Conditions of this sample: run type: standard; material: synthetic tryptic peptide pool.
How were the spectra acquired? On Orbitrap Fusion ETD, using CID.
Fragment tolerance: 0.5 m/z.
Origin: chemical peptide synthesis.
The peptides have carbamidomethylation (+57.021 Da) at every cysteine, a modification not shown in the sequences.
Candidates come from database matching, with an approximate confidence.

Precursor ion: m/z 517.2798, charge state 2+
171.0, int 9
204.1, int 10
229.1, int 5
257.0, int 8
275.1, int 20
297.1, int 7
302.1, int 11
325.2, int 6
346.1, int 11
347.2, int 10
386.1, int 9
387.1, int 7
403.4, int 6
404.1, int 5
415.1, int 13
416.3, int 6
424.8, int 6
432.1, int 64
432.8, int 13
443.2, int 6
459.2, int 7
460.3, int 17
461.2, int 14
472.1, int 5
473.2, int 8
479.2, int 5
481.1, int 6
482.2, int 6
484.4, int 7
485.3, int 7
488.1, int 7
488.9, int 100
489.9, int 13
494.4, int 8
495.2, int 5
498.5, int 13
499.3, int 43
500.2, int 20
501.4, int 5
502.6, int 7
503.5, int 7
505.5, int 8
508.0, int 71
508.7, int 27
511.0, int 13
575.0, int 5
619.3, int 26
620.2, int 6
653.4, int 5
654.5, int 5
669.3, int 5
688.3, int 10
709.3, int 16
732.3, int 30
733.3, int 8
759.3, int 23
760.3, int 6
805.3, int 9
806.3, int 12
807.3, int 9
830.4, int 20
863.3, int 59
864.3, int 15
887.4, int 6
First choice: AVMLCLAAGK (prob. 0.99)
PTMs: only the fixed ones
Elemental formula: C44H80N12O12S2
Monoisotopic mass: 1032.5460 Da
Mass error: -0.9 ppm
Share of listed intensity explained: 46%
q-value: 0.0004
Termini: one end was not made by the enzyme
Fragment matches:
171.0, int 9 <b2+>
204.1, int 10 <y2+>
229.1, int 5 <unknown>
257.0, int 8 <y3-H2O+>
275.1, int 20 <y3+>
297.1, int 7 <unknown>
302.1, int 11 <b3+>
325.2, int 6 <unknown>
346.1, int 11 <y4+>
347.2, int 10 <unknown>
386.1, int 9 <unknown>
387.1, int 7 <unknown>
403.4, int 6 <unknown>
404.1, int 5 <unknown>
415.1, int 13 <b4+>
416.3, int 6 <unknown>
424.8, int 6 <unknown>
432.1, int 64 <y8++>
432.8, int 13 <unknown>
443.2, int 6 <unknown>
459.2, int 7 <y5+>
460.3, int 17 <unknown>
461.2, int 14 <unknown>
472.1, int 5 <unknown>
473.2, int 8 <unknown>
479.2, int 5 <unknown>
481.1, int 6 <unknown>
482.2, int 6 <unknown>
484.4, int 7 <unknown>
485.3, int 7 <unknown>
488.1, int 7 <unknown>
488.9, int 100 <unknown>
489.9, int 13 <unknown>
494.4, int 8 <unknown>
495.2, int 5 <unknown>
498.5, int 13 <unknown>
499.3, int 43 <unknown>
500.2, int 20 <unknown>
501.4, int 5 <unknown>
502.6, int 7 <unknown>
503.5, int 7 <unknown>
505.5, int 8 <unknown>
508.0, int 71 <precursor-H2O++>
508.7, int 27 <unknown>
511.0, int 13 <unknown>
575.0, int 5 <unknown>
619.3, int 26 <y6+>
620.2, int 6 <y6+ 13C>
653.4, int 5 <unknown>
654.5, int 5 <unknown>
669.3, int 5 <unknown>
688.3, int 10 <b6+>
709.3, int 16 <unknown>
732.3, int 30 <y7+>
733.3, int 8 <y7+ 13C>
759.3, int 23 <b7+>
760.3, int 6 <b7+ 13C>
805.3, int 9 <unknown>
806.3, int 12 <unknown>
807.3, int 9 <unknown>
830.4, int 20 <b8+>
863.3, int 59 <y8+>
864.3, int 15 <y8+ 13C>
887.4, int 6 <b9+>